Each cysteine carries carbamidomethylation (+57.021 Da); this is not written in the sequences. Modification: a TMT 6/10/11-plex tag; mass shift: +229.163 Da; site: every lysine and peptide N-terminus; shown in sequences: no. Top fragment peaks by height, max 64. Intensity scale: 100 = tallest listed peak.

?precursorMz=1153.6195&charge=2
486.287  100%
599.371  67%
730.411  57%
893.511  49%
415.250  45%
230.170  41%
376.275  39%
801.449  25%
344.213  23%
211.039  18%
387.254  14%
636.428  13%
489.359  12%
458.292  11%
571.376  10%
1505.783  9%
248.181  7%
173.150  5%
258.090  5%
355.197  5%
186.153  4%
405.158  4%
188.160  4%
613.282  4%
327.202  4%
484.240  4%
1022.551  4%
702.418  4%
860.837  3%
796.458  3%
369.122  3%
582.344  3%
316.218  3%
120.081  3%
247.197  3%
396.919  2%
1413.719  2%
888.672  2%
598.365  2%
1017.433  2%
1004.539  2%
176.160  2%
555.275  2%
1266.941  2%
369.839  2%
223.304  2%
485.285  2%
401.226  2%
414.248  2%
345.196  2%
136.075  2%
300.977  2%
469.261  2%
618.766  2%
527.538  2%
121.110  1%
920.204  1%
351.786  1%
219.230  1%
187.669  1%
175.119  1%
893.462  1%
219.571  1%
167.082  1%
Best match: NAAIMAPSGLEEPCFIK
Est. probability: 99%
Formula: C97[13C]8H170N22[15N]2O29S2
Error: +1.2 ppm
Matched intensity: 86%
Cleavages seen: 12 of 16
Neutral mass: 2305.224 Da
Ion assignments:
ion	m/z
imm. F	120.081
tag ion	230.170
int PC	258.090
a1	316.218
b1	344.213
int PSGL	355.197
y1	376.275
a2	387.254
int PCF	405.158
b2	415.250
a3	458.292
b3-NH3	469.261
int PSGLE	484.240
b3	486.287
y2	489.359
a4	571.376
b4-NH3	582.344
b4	599.371
int PSGLEE	613.282
y3	636.428
a5	702.418
b5	730.411
y4	796.458
b6	801.449
y5	893.511
y6-H2O	1004.539
y6	1022.551
b12	1413.719
y11	1505.783

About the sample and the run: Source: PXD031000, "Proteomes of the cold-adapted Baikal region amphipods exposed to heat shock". The sample: organism: Eulimnogammarus cyaneus; material: whole body; mixed conditions: heat shock (24.6 °C, 24 h), control 6 °C before and after exposition, pooled reference. The digestion used trypsin. The instrument used was Q Exactive. Fragment m/z values are singly charged equivalents where a charge could be assigned, and as recorded otherwise.